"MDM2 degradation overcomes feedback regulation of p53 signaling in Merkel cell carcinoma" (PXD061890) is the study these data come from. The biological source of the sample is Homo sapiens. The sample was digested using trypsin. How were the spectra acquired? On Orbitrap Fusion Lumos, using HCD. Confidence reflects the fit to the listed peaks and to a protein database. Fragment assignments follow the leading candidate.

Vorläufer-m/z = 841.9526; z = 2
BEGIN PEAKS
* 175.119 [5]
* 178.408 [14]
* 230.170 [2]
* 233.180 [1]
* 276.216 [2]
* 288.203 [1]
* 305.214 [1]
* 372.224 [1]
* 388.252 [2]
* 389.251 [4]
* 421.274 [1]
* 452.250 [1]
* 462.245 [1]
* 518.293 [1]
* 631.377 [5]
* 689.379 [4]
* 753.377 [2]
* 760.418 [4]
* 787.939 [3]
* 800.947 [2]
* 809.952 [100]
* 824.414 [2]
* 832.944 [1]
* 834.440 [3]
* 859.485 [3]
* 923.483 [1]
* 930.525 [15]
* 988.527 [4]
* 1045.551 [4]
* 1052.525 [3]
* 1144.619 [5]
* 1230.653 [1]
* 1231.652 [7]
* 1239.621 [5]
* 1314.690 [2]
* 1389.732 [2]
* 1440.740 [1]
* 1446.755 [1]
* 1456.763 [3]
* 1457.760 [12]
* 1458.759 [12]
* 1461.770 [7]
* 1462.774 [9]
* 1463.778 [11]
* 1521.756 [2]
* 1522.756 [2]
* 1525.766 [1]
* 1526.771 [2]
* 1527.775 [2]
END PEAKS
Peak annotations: 175.119: y1 | 288.203: y2 | 389.251: y3 | 518.293: y4 | 631.377: y5 | 760.418: y6 | 859.485: y7 | 930.525: y8 | 1045.551: y9 | 1144.619: y10 | 1231.652: y11 | 452.250: b1 | 753.377: b4 | 824.414: b5 | 923.483: b6 | 1052.525: b7 | 372.224: y3-NH3 | 689.379: b4-CH4SO | 988.527: b7-CH4SO | 1230.653: b9-CH4SO | 809.952: prec-CH4SO^2 | 832.944: prec-H2O^2 | 305.214: tag ion
Likeliest peptide: (tmtpro)-M(ox)SVDAVEIETLR (almost certain)
Elemental formula: C65[13C]7H124N16[15N]2O25S
Theoretical neutral mass: 1681.8881 Da
Share of listed intensity explained: 62%
Organism: Homo sapiens
Neutral mass: 1681.891 Da
Residues whose order the peaks leave open: none